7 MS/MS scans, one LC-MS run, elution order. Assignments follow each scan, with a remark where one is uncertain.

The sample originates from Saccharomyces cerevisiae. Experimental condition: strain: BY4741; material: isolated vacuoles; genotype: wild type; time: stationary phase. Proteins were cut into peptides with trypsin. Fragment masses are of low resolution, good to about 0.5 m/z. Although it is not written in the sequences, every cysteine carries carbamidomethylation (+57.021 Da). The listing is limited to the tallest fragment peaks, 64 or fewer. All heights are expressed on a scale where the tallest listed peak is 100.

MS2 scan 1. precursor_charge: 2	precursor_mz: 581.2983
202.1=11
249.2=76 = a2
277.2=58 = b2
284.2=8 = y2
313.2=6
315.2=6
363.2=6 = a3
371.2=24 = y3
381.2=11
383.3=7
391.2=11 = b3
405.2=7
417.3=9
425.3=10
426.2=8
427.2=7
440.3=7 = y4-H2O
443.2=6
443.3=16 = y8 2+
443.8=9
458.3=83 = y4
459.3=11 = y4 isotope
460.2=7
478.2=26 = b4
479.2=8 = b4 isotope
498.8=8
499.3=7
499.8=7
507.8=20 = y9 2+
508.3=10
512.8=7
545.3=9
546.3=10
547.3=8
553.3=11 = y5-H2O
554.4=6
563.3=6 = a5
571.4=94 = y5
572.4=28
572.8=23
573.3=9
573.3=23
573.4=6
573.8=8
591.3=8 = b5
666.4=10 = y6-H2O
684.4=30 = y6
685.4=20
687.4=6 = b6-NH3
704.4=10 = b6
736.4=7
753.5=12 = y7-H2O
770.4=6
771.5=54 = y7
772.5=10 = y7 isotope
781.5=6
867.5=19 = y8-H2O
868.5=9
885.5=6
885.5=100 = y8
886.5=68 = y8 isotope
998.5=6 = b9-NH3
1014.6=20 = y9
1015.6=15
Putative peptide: FENSLISSHK
Conf.: confident, 99%
Also possible: n/a

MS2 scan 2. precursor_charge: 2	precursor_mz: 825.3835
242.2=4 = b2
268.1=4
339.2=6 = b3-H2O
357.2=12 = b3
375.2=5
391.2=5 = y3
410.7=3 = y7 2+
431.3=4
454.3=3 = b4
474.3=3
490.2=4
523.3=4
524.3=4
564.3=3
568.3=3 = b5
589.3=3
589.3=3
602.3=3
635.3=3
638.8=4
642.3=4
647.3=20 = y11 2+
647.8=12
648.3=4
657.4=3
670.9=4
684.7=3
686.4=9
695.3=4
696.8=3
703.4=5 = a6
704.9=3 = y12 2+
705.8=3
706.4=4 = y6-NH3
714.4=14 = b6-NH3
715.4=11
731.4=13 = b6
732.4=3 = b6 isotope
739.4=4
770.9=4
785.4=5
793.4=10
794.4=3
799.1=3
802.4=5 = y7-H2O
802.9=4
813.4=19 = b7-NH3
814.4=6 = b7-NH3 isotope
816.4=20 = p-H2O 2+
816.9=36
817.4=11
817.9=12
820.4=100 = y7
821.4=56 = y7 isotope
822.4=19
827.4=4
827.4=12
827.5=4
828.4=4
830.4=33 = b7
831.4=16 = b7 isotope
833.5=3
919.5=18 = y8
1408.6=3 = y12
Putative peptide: QIDPNYVPGQM(+15.99)ESR
Conf.: confident, 99%
Also possible: n/a

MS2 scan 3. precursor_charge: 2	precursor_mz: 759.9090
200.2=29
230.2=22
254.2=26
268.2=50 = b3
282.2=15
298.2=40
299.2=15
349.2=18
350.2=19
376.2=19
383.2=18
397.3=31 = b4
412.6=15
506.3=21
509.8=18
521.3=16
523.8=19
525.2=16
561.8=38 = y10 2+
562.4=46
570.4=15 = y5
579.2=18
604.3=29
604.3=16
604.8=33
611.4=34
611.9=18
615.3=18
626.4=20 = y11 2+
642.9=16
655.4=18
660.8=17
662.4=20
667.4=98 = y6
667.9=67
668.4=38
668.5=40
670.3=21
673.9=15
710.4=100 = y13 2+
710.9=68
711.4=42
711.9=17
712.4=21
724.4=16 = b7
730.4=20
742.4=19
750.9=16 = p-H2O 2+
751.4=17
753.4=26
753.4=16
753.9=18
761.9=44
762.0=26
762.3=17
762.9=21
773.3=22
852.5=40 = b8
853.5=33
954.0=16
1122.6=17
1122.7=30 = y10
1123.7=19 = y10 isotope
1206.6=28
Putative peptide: VPAEPETQPPVQVK
Conf.: tentative, 45%
Also possible: n/a

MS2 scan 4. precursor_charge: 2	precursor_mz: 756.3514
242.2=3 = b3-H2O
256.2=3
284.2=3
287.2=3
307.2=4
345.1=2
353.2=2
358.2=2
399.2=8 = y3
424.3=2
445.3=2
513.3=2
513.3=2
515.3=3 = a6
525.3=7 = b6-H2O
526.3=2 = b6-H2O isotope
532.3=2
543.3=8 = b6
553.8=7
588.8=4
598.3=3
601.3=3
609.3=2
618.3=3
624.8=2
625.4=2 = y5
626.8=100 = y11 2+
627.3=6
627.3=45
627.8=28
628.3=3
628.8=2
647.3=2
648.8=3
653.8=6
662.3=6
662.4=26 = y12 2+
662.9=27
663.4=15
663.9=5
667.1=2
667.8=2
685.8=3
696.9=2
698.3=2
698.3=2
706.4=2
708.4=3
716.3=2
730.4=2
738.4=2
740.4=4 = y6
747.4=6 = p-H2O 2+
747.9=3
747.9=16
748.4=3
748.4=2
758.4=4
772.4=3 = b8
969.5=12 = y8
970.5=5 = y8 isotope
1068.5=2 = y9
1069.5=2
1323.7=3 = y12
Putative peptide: TSAPSVNDDLLHNE
Conf.: confident, 99%
Also possible: n/a

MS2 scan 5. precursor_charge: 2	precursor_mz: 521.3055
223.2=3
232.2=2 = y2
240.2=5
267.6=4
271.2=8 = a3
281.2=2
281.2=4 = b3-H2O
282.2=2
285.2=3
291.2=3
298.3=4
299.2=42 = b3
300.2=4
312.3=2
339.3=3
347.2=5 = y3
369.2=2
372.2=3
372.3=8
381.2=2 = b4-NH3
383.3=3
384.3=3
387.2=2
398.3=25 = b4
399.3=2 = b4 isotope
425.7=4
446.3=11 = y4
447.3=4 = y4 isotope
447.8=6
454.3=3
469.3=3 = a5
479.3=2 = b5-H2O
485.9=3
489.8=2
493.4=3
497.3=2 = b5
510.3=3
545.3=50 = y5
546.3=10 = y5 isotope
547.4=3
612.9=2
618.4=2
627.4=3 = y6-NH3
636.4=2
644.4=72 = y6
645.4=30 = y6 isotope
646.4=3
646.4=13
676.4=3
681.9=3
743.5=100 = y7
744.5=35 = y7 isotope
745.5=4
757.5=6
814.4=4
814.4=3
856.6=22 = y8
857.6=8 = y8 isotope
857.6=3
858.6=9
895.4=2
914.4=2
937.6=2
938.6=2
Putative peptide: NAIVVVVDGR
Conf.: confident, 99%
Also possible: n/a

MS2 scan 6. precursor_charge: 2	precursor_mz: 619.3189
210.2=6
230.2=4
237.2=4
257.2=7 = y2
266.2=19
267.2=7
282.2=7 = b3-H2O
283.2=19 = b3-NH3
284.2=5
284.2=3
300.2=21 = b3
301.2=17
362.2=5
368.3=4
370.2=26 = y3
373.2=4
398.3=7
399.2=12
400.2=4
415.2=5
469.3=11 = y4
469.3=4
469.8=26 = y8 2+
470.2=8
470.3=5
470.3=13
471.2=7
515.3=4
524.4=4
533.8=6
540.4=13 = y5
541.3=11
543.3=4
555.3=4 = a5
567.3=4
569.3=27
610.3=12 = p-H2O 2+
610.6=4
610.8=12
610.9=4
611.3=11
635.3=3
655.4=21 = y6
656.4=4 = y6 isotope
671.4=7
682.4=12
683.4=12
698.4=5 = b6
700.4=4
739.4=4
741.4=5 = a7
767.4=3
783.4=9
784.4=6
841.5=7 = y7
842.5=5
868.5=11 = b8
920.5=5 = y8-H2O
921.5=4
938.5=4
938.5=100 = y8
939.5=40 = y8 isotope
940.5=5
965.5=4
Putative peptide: NGKPWDAVLTH
Conf.: confident, 99%
Also possible: n/a

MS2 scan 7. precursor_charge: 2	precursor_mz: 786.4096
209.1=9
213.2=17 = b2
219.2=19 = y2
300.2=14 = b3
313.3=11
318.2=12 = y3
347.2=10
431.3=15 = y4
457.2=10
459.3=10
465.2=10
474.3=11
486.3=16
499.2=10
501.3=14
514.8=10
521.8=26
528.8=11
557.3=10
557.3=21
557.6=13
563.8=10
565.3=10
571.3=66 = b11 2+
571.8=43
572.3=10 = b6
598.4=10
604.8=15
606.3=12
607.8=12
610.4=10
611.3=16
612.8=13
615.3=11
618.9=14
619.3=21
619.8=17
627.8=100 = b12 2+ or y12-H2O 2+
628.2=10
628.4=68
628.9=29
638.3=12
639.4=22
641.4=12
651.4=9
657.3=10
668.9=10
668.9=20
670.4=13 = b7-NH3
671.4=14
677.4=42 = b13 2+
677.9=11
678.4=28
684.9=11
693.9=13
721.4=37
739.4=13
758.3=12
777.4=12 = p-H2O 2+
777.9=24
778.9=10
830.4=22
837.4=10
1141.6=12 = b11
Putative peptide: LVSNGTDSHMVLVSL
Conf.: confident, 99%
Also possible: n/a